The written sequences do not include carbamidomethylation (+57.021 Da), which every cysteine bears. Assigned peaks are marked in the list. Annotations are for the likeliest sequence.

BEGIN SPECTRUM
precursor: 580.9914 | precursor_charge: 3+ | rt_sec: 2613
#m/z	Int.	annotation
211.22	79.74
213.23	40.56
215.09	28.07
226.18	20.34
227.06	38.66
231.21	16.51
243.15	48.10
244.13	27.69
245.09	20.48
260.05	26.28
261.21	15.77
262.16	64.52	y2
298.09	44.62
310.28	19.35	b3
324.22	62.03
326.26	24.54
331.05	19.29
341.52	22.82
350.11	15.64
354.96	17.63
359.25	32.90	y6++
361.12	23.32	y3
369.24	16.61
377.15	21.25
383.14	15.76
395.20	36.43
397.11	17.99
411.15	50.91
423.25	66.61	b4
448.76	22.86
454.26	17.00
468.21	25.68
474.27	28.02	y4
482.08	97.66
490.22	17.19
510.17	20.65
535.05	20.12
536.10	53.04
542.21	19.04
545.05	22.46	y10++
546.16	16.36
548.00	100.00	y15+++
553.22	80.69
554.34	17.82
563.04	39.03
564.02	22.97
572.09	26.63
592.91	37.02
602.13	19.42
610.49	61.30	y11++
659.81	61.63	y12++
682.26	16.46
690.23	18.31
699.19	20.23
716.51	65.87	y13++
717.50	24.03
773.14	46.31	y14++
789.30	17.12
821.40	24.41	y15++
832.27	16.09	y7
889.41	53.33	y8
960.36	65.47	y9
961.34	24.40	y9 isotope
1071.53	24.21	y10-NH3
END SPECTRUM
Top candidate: VPLLVMQAGDDKLVDK
Reliability: confident
Modified residues: none; Elemental formula: C77H133N19O24S; Calculated monoisotopic mass: 1739.9492 Da; Mass error: +1.8 ppm; Organism: Bacillus subtilis

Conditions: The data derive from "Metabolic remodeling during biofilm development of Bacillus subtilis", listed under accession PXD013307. Taxonomy: Bacillus subtilis subsp. subtilis NCIB 3610 = ATCC 6051 = DSM 10. Digestion protease: trypsin. Frag. method: HCD. Low-resolution MS/MS; allow 0.5 m/z on fragment masses.